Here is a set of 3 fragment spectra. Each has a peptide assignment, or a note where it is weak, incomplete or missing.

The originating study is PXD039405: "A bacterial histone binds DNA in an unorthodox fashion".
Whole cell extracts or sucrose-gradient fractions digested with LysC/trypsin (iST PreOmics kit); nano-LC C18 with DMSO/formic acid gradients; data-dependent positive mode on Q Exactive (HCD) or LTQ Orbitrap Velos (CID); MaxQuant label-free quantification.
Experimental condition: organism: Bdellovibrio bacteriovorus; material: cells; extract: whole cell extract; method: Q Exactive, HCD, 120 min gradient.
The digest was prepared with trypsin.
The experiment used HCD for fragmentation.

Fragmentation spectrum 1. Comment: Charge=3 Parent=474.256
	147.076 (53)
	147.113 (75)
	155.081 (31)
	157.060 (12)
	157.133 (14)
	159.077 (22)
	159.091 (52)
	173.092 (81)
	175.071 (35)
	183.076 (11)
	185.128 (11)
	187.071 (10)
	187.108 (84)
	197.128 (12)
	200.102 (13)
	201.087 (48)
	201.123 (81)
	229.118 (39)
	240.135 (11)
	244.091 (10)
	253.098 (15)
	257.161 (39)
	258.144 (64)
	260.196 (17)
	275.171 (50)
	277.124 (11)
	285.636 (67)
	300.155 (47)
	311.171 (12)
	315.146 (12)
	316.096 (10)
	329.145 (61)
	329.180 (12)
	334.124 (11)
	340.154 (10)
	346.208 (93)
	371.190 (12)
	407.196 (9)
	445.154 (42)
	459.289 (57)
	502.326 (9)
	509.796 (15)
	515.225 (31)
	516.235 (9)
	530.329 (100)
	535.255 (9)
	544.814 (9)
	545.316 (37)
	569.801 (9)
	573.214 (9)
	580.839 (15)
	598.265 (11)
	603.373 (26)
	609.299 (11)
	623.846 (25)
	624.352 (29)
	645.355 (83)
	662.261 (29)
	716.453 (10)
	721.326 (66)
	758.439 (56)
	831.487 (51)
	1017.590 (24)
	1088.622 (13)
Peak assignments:
y1+: 147.113
y2+: 260.196
y4+: 502.326
y5+: 603.373
y6+: 716.453
y7+: 831.487
y8+: 1017.590
y9+: 1088.622
y9++: 544.814
y11++: 623.846
b2+: 175.071
b2-H2O+: 157.060
b3-H2O+: 244.091
b10-NH3++: 516.235
a2+: 147.076
y11++ 13C: 624.352
Candidates, best first:
* SSSAAK(+58.01)DITELIK (75%)

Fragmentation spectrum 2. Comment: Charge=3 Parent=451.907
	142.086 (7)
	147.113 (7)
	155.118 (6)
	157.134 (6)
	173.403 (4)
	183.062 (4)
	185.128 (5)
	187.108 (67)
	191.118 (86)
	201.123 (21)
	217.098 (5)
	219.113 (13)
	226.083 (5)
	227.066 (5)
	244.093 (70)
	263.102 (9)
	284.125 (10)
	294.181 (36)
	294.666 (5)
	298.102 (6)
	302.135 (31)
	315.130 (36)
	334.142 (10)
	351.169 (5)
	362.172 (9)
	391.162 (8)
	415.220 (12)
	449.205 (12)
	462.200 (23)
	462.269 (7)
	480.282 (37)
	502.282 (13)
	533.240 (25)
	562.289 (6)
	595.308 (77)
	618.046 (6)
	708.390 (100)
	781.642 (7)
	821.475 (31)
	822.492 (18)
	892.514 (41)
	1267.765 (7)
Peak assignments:
y1+: 147.113
y2+: 294.181
y3+: 480.282
y4+: 595.308
y5+: 708.390
y6+: 821.475
y7+: 892.514
b2+: 219.113
b3+: 334.142
b4+: 462.200
b5+: 533.240
y3-H2O+: 462.269
y8-NH3++: 502.282
a2+: 191.118
int AI-CO: 157.134
int AI: 185.128
int DQ: 244.093
int FD: 263.102
int DK(+58.01): 302.135
int DQA: 315.130
int FDQ: 391.162
int IDK(+58.01): 415.220
int DK(+58.01)F: 449.205
int IDK(+58.01)F: 562.289
Candidates, best first:
* AFDQAIIDK(+58.01)FK (75%)

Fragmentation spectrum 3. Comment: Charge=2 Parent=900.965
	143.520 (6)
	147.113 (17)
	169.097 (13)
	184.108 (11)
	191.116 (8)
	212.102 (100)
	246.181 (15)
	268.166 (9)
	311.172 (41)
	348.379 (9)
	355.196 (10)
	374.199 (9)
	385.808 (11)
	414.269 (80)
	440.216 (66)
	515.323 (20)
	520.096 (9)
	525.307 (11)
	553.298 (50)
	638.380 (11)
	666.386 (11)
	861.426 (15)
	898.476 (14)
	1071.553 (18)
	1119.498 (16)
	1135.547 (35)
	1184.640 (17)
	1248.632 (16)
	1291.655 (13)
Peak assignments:
y1+: 147.113
y2+: 246.181
y4+: 414.269
y5+: 515.323
y10+: 1135.547
y11+: 1248.632
b2+: 212.102
b3+: 311.172
b4+: 440.216
b5+: 553.298
b6+: 666.386
y10-CH4SO+: 1071.553
y11-CH4SO+: 1184.640
a2+: 184.108
int PA: 169.097
int PAV: 268.166
Candidates, best first:
* PNVELIQDM(+15.99)MVTPAVK (60%)
* PNVELIQDMM(+15.99)VTPAVK (35%)
These differ only in where the modification sits.